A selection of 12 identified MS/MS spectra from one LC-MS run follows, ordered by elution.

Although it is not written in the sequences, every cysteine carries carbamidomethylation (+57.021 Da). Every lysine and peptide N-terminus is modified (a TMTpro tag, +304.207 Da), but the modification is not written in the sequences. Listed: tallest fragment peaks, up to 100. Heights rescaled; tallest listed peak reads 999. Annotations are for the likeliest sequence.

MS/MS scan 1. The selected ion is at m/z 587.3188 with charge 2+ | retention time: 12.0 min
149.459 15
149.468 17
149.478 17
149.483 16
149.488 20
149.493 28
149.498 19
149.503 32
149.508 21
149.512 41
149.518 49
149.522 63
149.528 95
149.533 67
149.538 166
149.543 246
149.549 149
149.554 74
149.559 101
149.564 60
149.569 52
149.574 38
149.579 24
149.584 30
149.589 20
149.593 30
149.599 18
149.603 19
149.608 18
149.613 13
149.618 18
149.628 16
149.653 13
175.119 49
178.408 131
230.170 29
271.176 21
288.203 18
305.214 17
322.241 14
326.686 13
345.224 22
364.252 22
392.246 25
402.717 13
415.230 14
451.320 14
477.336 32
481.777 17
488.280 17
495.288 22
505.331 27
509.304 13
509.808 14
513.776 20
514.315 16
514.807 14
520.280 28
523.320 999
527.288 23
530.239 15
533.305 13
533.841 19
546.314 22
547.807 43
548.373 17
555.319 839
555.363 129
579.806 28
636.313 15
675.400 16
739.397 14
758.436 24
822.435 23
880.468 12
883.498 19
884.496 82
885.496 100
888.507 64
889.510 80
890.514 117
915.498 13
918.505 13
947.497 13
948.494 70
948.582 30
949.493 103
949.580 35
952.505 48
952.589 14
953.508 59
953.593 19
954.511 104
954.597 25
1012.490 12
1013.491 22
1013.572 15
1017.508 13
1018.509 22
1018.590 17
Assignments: [(175.119, "y1 +R"), (288.203, "y2 +I"), (392.246, "b1 +S"), (505.331, "b2 +L"), (739.397, "b4 +M[Oxidation]S"), (271.176, "y2-17"), (675.400, "b4-64"), (822.435, "b5-64"), (364.252, "a1"), (477.336, "a2"), (555.319, "precursor-64^2"), (305.214, "intact tag")]
Putative peptide: SLM[Oxidation]SM[Oxidation]IR (prob. 0.90)
Modified residues: oxidation on M3 and oxidation on M5
Elemental formula: C42[13C]7H89N11[15N]2O15S2
Precursor error: +1.1 ppm
Matched intensity: 20%
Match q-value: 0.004
Taxon: Homo sapiens
Neutral mass: 1172.623 Da

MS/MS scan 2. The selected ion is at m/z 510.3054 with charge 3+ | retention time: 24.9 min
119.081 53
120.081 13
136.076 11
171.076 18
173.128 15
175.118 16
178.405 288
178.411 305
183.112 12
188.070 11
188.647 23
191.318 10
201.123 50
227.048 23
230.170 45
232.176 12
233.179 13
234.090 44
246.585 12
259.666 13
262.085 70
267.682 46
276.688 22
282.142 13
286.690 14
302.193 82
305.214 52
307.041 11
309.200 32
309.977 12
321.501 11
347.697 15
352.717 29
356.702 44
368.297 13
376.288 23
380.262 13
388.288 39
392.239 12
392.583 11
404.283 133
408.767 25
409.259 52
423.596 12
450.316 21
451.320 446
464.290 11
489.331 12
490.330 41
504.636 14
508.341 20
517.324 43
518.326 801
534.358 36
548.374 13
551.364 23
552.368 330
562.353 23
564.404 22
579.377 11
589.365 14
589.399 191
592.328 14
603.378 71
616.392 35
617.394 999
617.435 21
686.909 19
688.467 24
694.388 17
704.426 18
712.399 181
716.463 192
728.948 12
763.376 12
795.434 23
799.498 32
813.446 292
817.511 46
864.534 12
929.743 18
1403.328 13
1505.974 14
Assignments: [(451.320, "y1 +K"), (552.368, "y2 +T"), (276.688, "y2^2"), (712.399, "y3 +C"), (356.702, "y3^2"), (813.446, "y4 +T"), (404.283, "b1 +V"), (518.326, "b2 +N"), (617.394, "b3 +V"), (716.463, "b4 +V"), (817.511, "b5 +T"), (534.358, "y2-18"), (267.682, "y2-18^2"), (694.388, "y3-18"), (347.697, "y3-18^2"), (795.434, "y4-18"), (799.498, "b5-18"), (376.288, "a1"), (490.330, "a2"), (589.399, "a3"), (688.467, "a4"), (173.128, "int. VT-28"), (183.112, "int. VT-18"), (201.123, "int. VT"), (234.090, "int. TC-28"), (262.085, "int. TC"), (305.214, "intact tag")]
Putative peptide: VNVVTCTK (prob. 0.99)
Modified residues: only the fixed ones
Elemental formula: C54[13C]14H119N13[15N]4O19S
Precursor error: +0.2 ppm
Matched intensity: 71%
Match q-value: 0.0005
Taxon: Homo sapiens
Neutral mass: 1527.894 Da

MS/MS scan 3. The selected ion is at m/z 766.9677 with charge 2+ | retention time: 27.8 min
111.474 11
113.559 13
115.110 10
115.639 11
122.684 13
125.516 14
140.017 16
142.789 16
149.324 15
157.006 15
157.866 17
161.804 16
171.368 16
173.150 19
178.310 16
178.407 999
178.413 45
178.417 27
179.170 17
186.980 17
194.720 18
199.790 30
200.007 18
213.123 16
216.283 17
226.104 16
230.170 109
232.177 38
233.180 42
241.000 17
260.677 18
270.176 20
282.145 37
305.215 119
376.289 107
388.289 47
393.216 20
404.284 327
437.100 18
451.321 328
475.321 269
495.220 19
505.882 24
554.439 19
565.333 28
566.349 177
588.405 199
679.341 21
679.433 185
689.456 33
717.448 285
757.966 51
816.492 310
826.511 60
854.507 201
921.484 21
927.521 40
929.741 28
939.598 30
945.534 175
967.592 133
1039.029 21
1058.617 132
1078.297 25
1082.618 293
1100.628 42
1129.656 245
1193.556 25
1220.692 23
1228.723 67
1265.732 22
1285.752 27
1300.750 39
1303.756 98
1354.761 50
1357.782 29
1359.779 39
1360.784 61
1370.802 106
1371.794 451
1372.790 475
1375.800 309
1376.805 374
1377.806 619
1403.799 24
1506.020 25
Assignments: [(451.321, "y1 +K"), (566.349, "y2 +D"), (679.433, "y3 +L"), (816.492, "y4 +H"), (945.534, "y5 +E"), (1058.617, "y6 +I"), (1129.656, "y7 +A"), (565.333, "y7^2"), (404.284, "b1 +V"), (475.321, "b2 +A"), (588.405, "b3 +I"), (717.448, "b4 +E"), (854.507, "b5 +H"), (967.592, "b6 +L"), (1082.618, "b7 +D"), (927.521, "y5-18"), (376.289, "a1"), (689.456, "a4"), (826.511, "a5"), (939.598, "a6"), (757.966, "precursor-18^2"), (495.220, "int. EHLD"), (305.215, "intact tag")]
Putative peptide: VAIEHLDK (prob. 0.99)
Modified residues: only the fixed ones
Elemental formula: C57[13C]14H119N13[15N]4O19
Precursor error: -0.7 ppm
Matched intensity: 43%
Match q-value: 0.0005
Taxon: Homo sapiens
Neutral mass: 1531.921 Da

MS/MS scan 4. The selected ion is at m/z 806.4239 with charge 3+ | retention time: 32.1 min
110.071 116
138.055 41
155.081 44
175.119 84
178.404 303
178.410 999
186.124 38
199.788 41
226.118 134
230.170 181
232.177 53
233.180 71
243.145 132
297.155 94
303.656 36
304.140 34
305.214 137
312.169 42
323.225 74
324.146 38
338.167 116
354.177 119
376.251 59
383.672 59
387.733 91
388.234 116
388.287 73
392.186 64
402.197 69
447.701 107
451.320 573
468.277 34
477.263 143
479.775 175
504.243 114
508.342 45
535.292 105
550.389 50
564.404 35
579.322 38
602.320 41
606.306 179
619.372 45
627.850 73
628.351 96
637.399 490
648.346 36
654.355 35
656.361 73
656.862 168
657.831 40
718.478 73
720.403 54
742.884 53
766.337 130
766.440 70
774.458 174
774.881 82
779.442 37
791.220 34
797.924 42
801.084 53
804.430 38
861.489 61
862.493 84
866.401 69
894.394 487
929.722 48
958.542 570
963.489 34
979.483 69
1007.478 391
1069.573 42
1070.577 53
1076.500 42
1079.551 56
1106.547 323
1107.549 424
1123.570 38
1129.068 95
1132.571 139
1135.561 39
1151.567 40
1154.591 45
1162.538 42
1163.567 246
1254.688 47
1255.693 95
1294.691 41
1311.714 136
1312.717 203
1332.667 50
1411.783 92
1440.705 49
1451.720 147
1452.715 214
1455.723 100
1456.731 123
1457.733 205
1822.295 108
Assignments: [(451.320, "y1 +K"), (637.399, "y2 +W"), (774.458, "y3 +H"), (387.733, "y3^2"), (861.489, "y4 +S"), (958.542, "y5 +P"), (479.775, "y5^2"), (579.322, "y7^2 +AQ"), (1254.688, "y8 +P"), (627.850, "y8^2"), (1311.714, "y9 +G"), (656.361, "y9^2"), (477.263, "b2 +GD"), (606.306, "b3 +E"), (766.337, "b4 +C"), (894.394, "b5 +Q"), (1007.478, "b6 +L"), (1106.547, "b7 +V"), (1163.567, "b8 +G"), (1069.573, "y6-17"), (535.292, "y6-17^2"), (1294.691, "y9-17"), (866.401, "a5"), (979.483, "a6"), (226.118, "int. GPA"), (297.155, "int. PAQ"), (354.177, "int. GPAQ"), (110.071, "immonium H"), (305.214, "intact tag"), (628.351, "y8^2 isotope"), (1070.577, "y6-17 isotope"), (1107.549, "b7 isotope"), (1312.717, "y9 isotope")]
Putative peptide: GDECQLVGPAQPSHWK (prob. 0.99)
Modified residues: only the fixed ones
Elemental formula: C94[13C]14H167N25[15N]4O31S
Precursor error: +1.8 ppm
Matched intensity: 51%
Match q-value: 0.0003
Taxon: Homo sapiens
Neutral mass: 2416.250 Da

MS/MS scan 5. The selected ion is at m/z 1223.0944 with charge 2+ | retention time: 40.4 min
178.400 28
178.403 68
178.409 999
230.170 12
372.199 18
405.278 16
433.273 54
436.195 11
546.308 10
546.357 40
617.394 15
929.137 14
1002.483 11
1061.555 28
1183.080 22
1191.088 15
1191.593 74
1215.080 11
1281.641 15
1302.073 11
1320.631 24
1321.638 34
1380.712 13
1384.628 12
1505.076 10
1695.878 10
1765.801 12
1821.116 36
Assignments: [(436.195, "y3 +M[Oxidation]NR"), (1384.628, "y11"), (433.273, "b1 +Q"), (546.357, "b2 +I"), (617.394, "b3 +A"), (1061.555, "b7"), (1281.641, "b9 +GY"), (1380.712, "b10 +V"), (372.199, "y3-64"), (1320.631, "y11-64"), (405.278, "a1"), (1191.088, "precursor-64^2"), (1321.638, "y11-64 isotope")]
Putative peptide: QIANSQDGYVWQVTDM[Oxidation]NR (prob. 0.90)
Modified residues: oxidation on M16
Elemental formula: C98[13C]7H162N28[15N]2O35S
Precursor error: +1.1 ppm
Matched intensity: 18%
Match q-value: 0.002
Taxon: Homo sapiens
Neutral mass: 2444.174 Da

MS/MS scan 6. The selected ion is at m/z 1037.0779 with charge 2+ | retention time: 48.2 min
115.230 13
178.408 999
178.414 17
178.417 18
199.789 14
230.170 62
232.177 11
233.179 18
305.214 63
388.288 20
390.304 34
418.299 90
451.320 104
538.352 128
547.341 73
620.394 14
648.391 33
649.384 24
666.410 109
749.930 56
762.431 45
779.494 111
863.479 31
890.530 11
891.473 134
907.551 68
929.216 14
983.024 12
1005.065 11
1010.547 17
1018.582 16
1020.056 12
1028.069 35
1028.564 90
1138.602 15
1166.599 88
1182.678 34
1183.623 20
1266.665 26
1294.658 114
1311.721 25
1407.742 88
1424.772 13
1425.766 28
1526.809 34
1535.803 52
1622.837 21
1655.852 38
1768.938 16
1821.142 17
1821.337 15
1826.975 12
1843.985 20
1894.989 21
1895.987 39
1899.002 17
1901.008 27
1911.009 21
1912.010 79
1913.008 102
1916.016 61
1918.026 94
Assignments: [(451.320, "y1 +K"), (538.352, "y2 +S"), (666.410, "y3 +Q"), (779.494, "y4 +L"), (907.551, "y5 +Q"), (1182.678, "y7 +FQ"), (1311.721, "y8 +E"), (1425.766, "y9 +N"), (1526.809, "y10 +T"), (1655.852, "y11 +E"), (418.299, "b1 +L"), (547.341, "b2 +E"), (648.391, "b3 +T"), (762.431, "b4 +N"), (891.473, "b5 +E"), (1166.599, "b7 +FQ"), (1294.658, "b8 +Q"), (1407.742, "b9 +L"), (1535.803, "b10 +Q"), (1622.837, "b11 +S"), (649.384, "y3-17"), (890.530, "y5-17"), (1018.582, "y6-17"), (390.304, "a1"), (620.394, "a3"), (863.479, "a5"), (1138.602, "a7"), (1266.665, "a8"), (1028.069, "precursor-18^2"), (1028.564, "precursor-17^2"), (305.214, "intact tag")]
Putative peptide: LETNEFQQLQSK (prob. 0.99)
Modified residues: only the fixed ones
Elemental formula: C79[13C]14H151N19[15N]4O29
Precursor error: +0.6 ppm
Matched intensity: 49%
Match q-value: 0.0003
Taxon: Homo sapiens
Neutral mass: 2072.141 Da

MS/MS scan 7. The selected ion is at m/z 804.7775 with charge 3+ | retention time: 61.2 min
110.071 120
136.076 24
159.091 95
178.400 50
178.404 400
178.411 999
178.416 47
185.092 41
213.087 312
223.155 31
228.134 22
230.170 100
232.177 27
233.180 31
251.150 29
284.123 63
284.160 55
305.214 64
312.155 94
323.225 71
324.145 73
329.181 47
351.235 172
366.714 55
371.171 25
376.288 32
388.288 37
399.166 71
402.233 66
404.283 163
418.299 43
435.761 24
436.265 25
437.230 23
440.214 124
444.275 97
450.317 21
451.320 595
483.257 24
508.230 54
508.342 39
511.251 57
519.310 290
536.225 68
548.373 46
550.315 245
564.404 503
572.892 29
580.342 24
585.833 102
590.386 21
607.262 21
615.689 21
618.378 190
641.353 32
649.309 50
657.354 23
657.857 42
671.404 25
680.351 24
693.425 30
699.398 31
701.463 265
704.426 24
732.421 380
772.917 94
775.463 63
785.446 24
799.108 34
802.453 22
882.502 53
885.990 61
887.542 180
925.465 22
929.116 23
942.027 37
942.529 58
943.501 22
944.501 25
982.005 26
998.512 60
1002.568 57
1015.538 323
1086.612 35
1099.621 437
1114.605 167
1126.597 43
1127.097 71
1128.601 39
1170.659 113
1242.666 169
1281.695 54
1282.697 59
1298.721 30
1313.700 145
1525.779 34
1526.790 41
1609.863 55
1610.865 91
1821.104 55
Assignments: [(451.320, "y1 +K"), (564.404, "y2 +L"), (701.463, "y3 +H"), (351.235, "y3^2"), (887.542, "y4 +W"), (444.275, "y4^2"), (1002.568, "y5 +D"), (1099.621, "y6 +P"), (550.315, "y6^2"), (1170.659, "y7 +A"), (585.833, "y7^2"), (1298.721, "y8 +Q"), (699.398, "y9^2 +V"), (1609.863, "y11 +PD"), (404.283, "b1 +V"), (519.310, "b2 +D"), (618.378, "b3 +V"), (732.421, "b4 +N"), (1015.538, "b7 +APD"), (1114.605, "b8 +V"), (1242.666, "b9 +Q"), (1313.700, "b10 +A"), (1525.779, "b12 +PD"), (435.761, "y4-17^2"), (1281.695, "y8-17"), (641.353, "y8-17^2"), (785.446, "b5-18"), (882.502, "b6-18"), (998.512, "b7-17"), (376.288, "a1"), (590.386, "a3"), (704.426, "a4"), (1086.612, "a8"), (799.108, "precursor-17^3"), (185.092, "int. PD-28"), (213.087, "int. PD"), (223.155, "int. HL-28"), (228.134, "int. VQ"), (251.150, "int. HL"), (284.123, "int. APD"), (312.155, "int. PDV"), (324.145, "int. WH"), (399.166, "int. PDW"), (437.230, "int. WHL"), (440.214, "int. PDVQ"), (511.251, "int. PDVQA"), (536.225, "int. PDWH"), (649.309, "int. PDWHL"), (110.071, "immonium H"), (159.091, "immonium W"), (305.214, "intact tag"), (436.265, "y4-17^2 isotope"), (1282.697, "y8-17 isotope"), (1526.790, "b12 isotope"), (1610.865, "y11 isotope")]
Putative peptide: VDVNAPDVQAPDWHLK (prob. 0.99)
Modified residues: only the fixed ones
Elemental formula: C97[13C]14H172N24[15N]4O31
Precursor error: +0.5 ppm
Matched intensity: 68%
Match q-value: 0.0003
Taxon: Homo sapiens
Neutral mass: 2411.311 Da

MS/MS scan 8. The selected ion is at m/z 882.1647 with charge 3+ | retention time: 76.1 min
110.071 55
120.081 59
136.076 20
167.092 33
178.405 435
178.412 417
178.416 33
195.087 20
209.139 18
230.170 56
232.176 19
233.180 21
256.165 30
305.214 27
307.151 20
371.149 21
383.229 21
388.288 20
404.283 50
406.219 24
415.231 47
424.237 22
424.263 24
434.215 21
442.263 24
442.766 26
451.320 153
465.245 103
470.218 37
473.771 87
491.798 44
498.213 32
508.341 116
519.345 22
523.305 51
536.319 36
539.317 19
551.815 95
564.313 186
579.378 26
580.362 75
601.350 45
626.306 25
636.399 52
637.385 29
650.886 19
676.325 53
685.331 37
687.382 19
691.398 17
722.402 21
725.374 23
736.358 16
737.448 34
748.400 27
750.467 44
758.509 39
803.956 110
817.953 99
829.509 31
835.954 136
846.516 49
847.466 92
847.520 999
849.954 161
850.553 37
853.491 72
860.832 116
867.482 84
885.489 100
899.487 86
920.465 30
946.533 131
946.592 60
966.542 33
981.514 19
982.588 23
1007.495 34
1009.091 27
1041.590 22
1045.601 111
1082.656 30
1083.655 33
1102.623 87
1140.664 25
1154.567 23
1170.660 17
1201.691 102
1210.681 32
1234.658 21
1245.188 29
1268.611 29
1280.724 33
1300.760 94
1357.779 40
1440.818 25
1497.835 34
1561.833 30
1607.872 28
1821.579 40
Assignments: [(451.320, "y1 +K"), (580.362, "y2 +E"), (750.467, "y4 +GI"), (847.520, "y5 +P"), (424.263, "y5^2"), (946.592, "y6 +V"), (1083.655, "y7 +H"), (1140.664, "y8 +G"), (722.402, "y11^2 +VGM[Oxidation]"), (465.245, "b1 +C"), (564.313, "b2 +V"), (748.400, "b4 +PS"), (847.466, "b5 +V"), (946.533, "b6 +V"), (1045.601, "b7 +V"), (1102.623, "b8 +G"), (1201.691, "b9 +V"), (1300.760, "b10 +V"), (1357.779, "b11 +G"), (1561.833, "b13 +M[Oxidation]G"), (849.954, "b14^2 +H"), (899.487, "b15^2 +V"), (829.509, "y5-18"), (1280.724, "y10-64"), (1440.818, "b12-64"), (1497.835, "b13-64"), (536.319, "a2"), (860.832, "precursor-64^3"), (167.092, "int. GH-28"), (195.087, "int. GH"), (256.165, "int. VVG"), (383.229, "int. VPSV"), (539.317, "int. PSVVVG"), (110.071, "immonium H"), (305.214, "intact tag")]
Putative peptide: CVPSVVVGVVGM[Oxidation]GHVPGIEK (prob. 0.99)
Modified residues: oxidation on M12
Elemental formula: C105[13C]14H200N26[15N]4O32S2
Precursor error: -0.6 ppm
Matched intensity: 48%
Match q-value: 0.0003
Taxon: Homo sapiens
Neutral mass: 2643.472 Da

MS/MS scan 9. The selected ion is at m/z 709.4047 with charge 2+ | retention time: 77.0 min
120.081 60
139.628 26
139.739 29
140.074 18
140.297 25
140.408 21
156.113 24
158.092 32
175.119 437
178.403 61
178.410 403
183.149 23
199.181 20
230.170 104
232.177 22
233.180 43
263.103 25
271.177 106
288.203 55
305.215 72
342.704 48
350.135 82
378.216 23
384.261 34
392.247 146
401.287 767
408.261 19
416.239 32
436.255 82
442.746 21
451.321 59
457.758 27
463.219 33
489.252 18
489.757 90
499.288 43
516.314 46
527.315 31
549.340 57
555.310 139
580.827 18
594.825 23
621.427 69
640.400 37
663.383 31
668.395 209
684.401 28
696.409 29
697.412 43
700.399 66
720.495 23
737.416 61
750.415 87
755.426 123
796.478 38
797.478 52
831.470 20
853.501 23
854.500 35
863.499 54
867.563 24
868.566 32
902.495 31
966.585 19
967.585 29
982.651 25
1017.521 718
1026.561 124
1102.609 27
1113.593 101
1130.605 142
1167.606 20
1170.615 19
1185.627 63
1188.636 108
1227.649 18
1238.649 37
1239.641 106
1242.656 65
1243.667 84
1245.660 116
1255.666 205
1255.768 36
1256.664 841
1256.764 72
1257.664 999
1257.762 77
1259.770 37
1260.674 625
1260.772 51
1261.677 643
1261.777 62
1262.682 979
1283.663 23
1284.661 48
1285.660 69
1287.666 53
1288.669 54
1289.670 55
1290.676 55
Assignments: [(175.119, "y1 +R"), (288.203, "y2 +L"), (401.287, "y3 +I"), (516.314, "y4 +D"), (663.383, "y5 +F"), (750.415, "y6 +S"), (863.499, "y7 +I"), (1026.561, "y8 +Y"), (392.247, "b1 +S"), (555.310, "b2 +Y"), (668.395, "b3 +I"), (755.426, "b4 +S"), (902.495, "b5 +F"), (1017.521, "b6 +D"), (1130.605, "b7 +I"), (158.092, "y1-17"), (271.177, "y2-17"), (384.261, "y3-17"), (499.288, "y4-17"), (737.416, "b4-18"), (527.315, "a2"), (640.400, "a3"), (1102.609, "a7"), (700.399, "precursor-18^2"), (350.135, "int. SFD"), (463.219, "int. ISFD"), (120.081, "immonium F"), (305.215, "intact tag")]
Putative peptide: SYISFDILR (prob. 0.99)
Modified residues: only the fixed ones
Elemental formula: C60[13C]7H105N13[15N]2O18
Precursor error: +0.8 ppm
Matched intensity: 33%
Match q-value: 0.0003
Taxon: Homo sapiens
Neutral mass: 1416.795 Da
Probable co-eluting peptide: MIFVGIK (2+, m/z 708.45): y1 451.321, b2 549.340, y3 621.427, b3 696.409, y4 720.495, y5 867.563

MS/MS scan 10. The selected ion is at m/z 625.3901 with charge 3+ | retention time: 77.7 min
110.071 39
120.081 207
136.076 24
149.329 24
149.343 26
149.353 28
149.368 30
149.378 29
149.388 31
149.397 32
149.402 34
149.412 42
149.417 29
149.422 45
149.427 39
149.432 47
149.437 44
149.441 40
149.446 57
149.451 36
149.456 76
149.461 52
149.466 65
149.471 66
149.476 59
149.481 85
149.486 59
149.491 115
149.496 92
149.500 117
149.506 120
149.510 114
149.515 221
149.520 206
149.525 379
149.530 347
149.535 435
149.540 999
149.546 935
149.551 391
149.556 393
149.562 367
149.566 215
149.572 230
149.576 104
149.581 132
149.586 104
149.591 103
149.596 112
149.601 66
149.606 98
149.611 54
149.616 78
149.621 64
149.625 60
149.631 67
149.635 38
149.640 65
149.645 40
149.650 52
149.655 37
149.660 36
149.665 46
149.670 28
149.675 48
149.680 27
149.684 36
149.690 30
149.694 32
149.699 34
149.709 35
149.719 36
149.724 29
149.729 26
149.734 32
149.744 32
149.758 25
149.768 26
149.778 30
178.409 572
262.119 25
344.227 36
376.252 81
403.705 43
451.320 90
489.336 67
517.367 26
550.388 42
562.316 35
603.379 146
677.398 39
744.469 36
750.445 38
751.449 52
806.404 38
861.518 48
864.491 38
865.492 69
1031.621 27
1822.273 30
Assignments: [(451.320, "y1 +K"), (550.388, "y2 +V"), (344.227, "y3^2 +H"), (744.469, "y4 +G"), (517.367, "b2 +VL"), (677.398, "b3 +C"), (861.518, "b5 +LA"), (1031.621, "b7 +VA"), (110.071, "immonium H")]
Putative peptide: VLCLAVAVGHVK (prob. 0.90)
Modified residues: only the fixed ones
Elemental formula: C73[13C]14H150N18[15N]4O20S
Precursor error: +0.9 ppm
Matched intensity: 4%
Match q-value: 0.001
Taxon: Homo sapiens
Neutral mass: 1873.148 Da

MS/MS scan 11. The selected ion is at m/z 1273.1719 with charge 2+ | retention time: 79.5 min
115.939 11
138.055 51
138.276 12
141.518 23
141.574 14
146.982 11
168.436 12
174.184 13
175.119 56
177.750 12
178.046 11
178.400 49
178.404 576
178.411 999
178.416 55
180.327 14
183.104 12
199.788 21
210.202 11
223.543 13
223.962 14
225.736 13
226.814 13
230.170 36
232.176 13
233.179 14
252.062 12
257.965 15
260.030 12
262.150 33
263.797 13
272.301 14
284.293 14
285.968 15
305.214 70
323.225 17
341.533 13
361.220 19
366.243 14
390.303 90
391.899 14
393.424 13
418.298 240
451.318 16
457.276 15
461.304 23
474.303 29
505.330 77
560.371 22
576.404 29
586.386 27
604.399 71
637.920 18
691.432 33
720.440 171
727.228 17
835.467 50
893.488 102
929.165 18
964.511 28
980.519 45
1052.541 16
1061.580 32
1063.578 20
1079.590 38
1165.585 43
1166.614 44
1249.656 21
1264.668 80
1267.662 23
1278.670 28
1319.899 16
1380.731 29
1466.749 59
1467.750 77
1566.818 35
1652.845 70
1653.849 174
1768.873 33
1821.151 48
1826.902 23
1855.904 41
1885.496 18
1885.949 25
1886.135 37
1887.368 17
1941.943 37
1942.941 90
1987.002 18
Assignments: [(175.119, "y1 +R"), (262.150, "y2 +S"), (361.220, "y3 +V"), (474.303, "y4 +L"), (720.440, "y6 +FV"), (835.467, "y7 +D"), (964.511, "y8 +E"), (1165.585, "y10 +NS"), (1278.670, "y11 +L"), (1466.749, "y13 +ST"), (1652.845, "y15 +SV"), (1941.943, "y18 +SSD"), (418.298, "b1 +I"), (505.330, "b2 +S"), (604.399, "b3 +V"), (691.432, "b4 +S"), (893.488, "b6 +SD"), (980.519, "b7 +S"), (1079.590, "b8 +V"), (1166.614, "b9 +S"), (1267.662, "b10 +T"), (457.276, "y4-17"), (586.386, "b3-18"), (1061.580, "b8-18"), (1249.656, "b10-18"), (390.303, "a1"), (576.404, "a3"), (305.214, "intact tag"), (1467.750, "y13 isotope")]
Putative peptide: ISVSSDSVSTLNSEDFVLVSR (prob. 0.99)
Modified residues: only the fixed ones
Elemental formula: C103[13C]7H182N26[15N]2O40
Precursor error: +1.9 ppm
Matched intensity: 35%
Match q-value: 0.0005
Taxon: Homo sapiens
Neutral mass: 2544.329 Da

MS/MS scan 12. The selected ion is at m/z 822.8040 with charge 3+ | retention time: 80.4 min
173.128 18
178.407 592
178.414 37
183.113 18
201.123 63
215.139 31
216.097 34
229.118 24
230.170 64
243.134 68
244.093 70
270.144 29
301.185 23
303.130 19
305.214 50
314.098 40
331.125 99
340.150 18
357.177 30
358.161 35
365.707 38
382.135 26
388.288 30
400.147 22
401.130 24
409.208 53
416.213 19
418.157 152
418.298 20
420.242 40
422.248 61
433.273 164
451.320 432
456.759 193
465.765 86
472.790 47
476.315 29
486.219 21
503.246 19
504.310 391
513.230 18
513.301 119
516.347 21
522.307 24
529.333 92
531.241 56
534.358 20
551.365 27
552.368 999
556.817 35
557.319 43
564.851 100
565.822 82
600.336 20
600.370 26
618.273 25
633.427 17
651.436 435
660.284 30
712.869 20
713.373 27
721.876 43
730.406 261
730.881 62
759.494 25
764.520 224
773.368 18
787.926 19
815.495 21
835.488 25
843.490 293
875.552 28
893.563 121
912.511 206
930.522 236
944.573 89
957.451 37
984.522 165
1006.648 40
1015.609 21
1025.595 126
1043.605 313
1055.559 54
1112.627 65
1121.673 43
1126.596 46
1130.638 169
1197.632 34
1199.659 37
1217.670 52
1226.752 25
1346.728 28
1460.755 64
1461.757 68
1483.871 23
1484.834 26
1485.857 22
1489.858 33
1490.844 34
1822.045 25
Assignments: [(451.320, "y1 +K"), (552.368, "y2 +T"), (651.436, "y3 +V"), (764.520, "y4 +L"), (893.563, "y5 +E"), (1006.648, "y6 +L"), (1121.673, "y7 +D"), (433.273, "b1 +Q"), (504.310, "b2 +A"), (730.406, "b4 +PE"), (843.490, "b5 +L"), (930.522, "b6 +S"), (1043.605, "b7 +L"), (1130.638, "b8 +S"), (1217.670, "b9 +S"), (1460.755, "b11 +QD"), (534.358, "y2-18"), (633.427, "y3-18"), (875.552, "y5-18"), (713.373, "b4-17"), (912.511, "b6-18"), (1025.595, "b7-18"), (1112.627, "b8-18"), (1199.659, "b9-18"), (476.315, "a2"), (815.495, "a5"), (1015.609, "a7"), (173.128, "int. LS-28"), (183.113, "int. LS-18"), (201.123, "int. LS"), (215.139, "int. EL-28"), (216.097, "int. SQ"), (229.118, "int. DL"), (243.134, "int. EL"), (244.093, "int. QD"), (303.130, "int. SSQ"), (331.125, "int. SQD"), (340.150, "int. DLE-18"), (357.177, "int. QDL"), (358.161, "int. DLE"), (416.213, "int. LSSQ"), (418.157, "int. SSQD"), (486.219, "int. QDLE"), (305.214, "intact tag"), (1461.757, "b11 isotope")]
Putative peptide: QAPELSLSSQDLELVTK (prob. 0.99)
Modified residues: only the fixed ones
Elemental formula: C96[13C]14H186N22[15N]4O36
Precursor error: +1.1 ppm
Matched intensity: 65%
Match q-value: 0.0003
Taxon: Homo sapiens
Neutral mass: 2465.390 Da

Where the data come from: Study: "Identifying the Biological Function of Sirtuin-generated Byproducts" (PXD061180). The sample was sourced from Homo sapiens. Proteins were subjected to digestion with trypsin. The measurements used Orbitrap Fusion Lumos as the mass spectrometer and HCD for fragmentation.